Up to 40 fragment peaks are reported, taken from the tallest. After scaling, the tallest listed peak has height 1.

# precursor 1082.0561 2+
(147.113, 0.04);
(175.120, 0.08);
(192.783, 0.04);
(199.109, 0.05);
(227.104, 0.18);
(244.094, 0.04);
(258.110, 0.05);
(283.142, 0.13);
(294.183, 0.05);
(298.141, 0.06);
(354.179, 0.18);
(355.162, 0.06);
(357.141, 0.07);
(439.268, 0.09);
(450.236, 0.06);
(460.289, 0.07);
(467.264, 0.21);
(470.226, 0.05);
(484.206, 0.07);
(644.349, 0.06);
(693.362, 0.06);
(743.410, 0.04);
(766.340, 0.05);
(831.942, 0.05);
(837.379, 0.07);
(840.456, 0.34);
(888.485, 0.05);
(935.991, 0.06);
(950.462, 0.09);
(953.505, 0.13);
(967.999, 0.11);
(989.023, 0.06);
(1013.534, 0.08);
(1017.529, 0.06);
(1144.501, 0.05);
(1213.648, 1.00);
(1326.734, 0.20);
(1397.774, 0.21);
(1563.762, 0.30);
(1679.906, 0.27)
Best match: ADAPEPGQALPVEEEAVTLAR, 99%
PTMs: none
Chemical formula: C93H151N25O34
Calculated mass: 2162.0855 Da
Mass error: +5.6 ppm
Explained intensity: 76%
Bonds covered: 11 of 20
From protein: 182 kDa tankyrase-1-binding protein (TNKS1BP1, Q9C0C2)
Residues: 635-655
Taxon: Homo sapiens
Peaks accounted for: y1 at 175.120 | int PE-CO at 199.109 | int PE at 227.104 | b3 at 258.110 | int PGQ at 283.142 | int APE at 298.141 | int PGQA at 354.179 | b4 at 355.162 | y4 at 460.289 | int PGQAL at 467.264 | b5 at 484.206 | b8 at 766.340 | y16-NH3^2 at 831.942 | b9 at 837.379 | y16^2 at 840.456 | y8 at 888.485 | b10 at 950.462 | y18^2 at 953.505 | y19^2 at 989.023 | y9 at 1017.529 | y11 at 1213.648 | y12 at 1326.734 | y13 at 1397.774 | y16 at 1679.906

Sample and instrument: The sample was taken from Homo sapiens. Experimental condition: material: saliva; clinical group: healthy; fraction: 3. Peptides were fragmented with HCD.